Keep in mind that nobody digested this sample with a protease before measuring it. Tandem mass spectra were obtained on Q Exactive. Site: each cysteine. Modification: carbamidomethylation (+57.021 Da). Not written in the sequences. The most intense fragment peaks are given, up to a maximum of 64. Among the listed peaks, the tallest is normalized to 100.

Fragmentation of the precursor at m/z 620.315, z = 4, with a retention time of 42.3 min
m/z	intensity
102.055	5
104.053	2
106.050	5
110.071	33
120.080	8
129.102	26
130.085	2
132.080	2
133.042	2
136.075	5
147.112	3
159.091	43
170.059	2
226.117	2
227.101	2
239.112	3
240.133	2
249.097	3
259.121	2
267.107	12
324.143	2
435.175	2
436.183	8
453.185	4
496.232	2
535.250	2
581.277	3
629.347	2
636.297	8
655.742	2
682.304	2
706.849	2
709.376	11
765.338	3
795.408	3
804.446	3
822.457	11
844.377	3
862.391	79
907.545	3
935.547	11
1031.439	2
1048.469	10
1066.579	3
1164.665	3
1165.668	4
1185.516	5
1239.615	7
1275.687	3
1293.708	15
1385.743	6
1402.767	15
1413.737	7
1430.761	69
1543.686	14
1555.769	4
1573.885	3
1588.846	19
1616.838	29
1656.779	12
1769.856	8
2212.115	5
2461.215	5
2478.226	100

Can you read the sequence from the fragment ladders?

The precursor is at m/z 620.315, its charge is 4+, and its neutral mass is 2477.231 Da.

Beginning at water plus a proton (19.018), read the y ions from the C-terminus:
y1 147.112: +128.094 = K
y3 436.183: +289.071 = possibly C(+57.02) + E
y4 535.250: +99.067 = V
y5 636.297: +101.047 = T
y6 765.338: +129.041 = E
y7 862.391: +97.053 = P
y8 1048.469: +186.078 = W
y9 1185.516: +137.047 = H
y(n) 1543.686: +358.170 = a gap, not read here
y(n) 1656.779: +113.093 = L/I
y(n) 1769.856: +113.077 = L/I
y(n) 2212.115: +442.259 = a gap, not read here
Remainder from the last y ion to MH+: 266.12 = a gap, not read here

b series (read from the N-terminus; start 1.007, a proton):
b2 267.107: +266.100 = possibly E + H
b3 453.185: +186.078 = W
b4 581.277: +128.092 = K
b5 709.376: +128.099 = K
b6 822.457: +113.081 = L/I
b7 935.547: +113.090 = L/I
b8 1066.579: +131.032 = M
b10 1293.708: +227.129 = possibly A + R, or L/I + N, or Q + V
b11 1430.761: +137.053 = H
b12 1616.838: +186.077 = W

Together the steps give (266.100 Da)WKKLLM(227.129 Da)HWPETV(289.071 Da)K, with each open stretch written as its mass. Read L as L or I.

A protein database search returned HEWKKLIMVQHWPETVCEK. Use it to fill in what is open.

The gap of 266.100 is HE, calculated 266.102.
The gap of 227.129 is VQ, calculated 227.127.
The gap of 289.071 is C[Carbamidomethyl]E, calculated 289.073.
Its calculated mass is 2477.235 Da, and the precursor gives 2477.231.

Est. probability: 99%
Peaks accounted for: y1 = 147.112; y3 = 436.183; y4 = 535.250; y5 = 636.297; y6 = 765.338; y7 = 862.391; y8 = 1048.469; y9 = 1185.516; y12 = 1543.686; y13 = 1656.779; y14 = 1769.856; y17 = 2212.115; b2 = 267.107; b3 = 453.185; b4 = 581.277; b5 = 709.376; b6 = 822.457; b7 = 935.547; b8 = 1066.579; b10 = 1293.708; b11 = 1430.761; b12 = 1616.838; y1-H2O = 129.102; y1-NH3 = 130.085; y4-H2O++ = 259.121; y7-H2O = 844.377; y8-NH3 = 1031.439; b2-H2O = 249.097; b3-H2O = 435.175; b6-H2O = 804.446; b10-H2O = 1275.687; b11-NH3 = 1413.737; a2 = 239.112; a7 = 907.545; a11 = 1402.767; a12 = 1588.846; prec++ = 1239.615; prec = 2478.226; internal PE = 227.101; internal HW = 324.143; internal MVQH = 496.232; E immonium = 102.055; M immonium = 104.053; H immonium = 110.071; C(cam) immonium = 133.042; W immonium = 159.091